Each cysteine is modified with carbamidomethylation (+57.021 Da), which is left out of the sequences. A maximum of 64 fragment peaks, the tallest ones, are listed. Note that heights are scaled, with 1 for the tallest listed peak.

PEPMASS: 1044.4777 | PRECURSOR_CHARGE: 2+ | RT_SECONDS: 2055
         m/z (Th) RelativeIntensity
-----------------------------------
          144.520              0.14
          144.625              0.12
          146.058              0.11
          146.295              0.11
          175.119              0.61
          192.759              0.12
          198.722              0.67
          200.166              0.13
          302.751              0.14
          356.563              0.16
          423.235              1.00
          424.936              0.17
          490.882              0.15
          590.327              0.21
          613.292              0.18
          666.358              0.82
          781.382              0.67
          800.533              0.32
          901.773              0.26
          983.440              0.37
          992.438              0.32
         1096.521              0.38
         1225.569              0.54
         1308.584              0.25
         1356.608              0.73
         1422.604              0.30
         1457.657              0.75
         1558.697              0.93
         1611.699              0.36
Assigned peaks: 175.12: y1 | 423.24: y3 | 613.29: y10²⁺ | 666.36: y5 | 781.38: y6 | 983.44: y8 | 992.44: b9 | 1096.52: y9 | 1225.57: y10 | 1356.61: y11 | 1422.60: b13 | 1457.66: y12 | 1558.70: y13
Candidates:
1. KGESQTTMELSDDKDFTR: high
Molecular formula: C85H138N24O35S | Monoisotopic mass: 2086.9477 Da | Error: -3.3 ppm | Matched intensity: 69% | Cleavages seen: 10 of 17 | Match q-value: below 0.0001 | Protein's organism: Schistosoma mansoni | Neutral mass: 2086.941 Da | Order not fixed by the main ion series: K1-Q5, S11-D12, K14-D15, F16-T17

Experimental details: organism=Schistosoma mansoni. Recorded for this sample: material: esophageal fragment of adult worm; time: adult, 45 days after mouse infection. The peptides result from digestion with trypsin. Acquired on Q Exactive HF.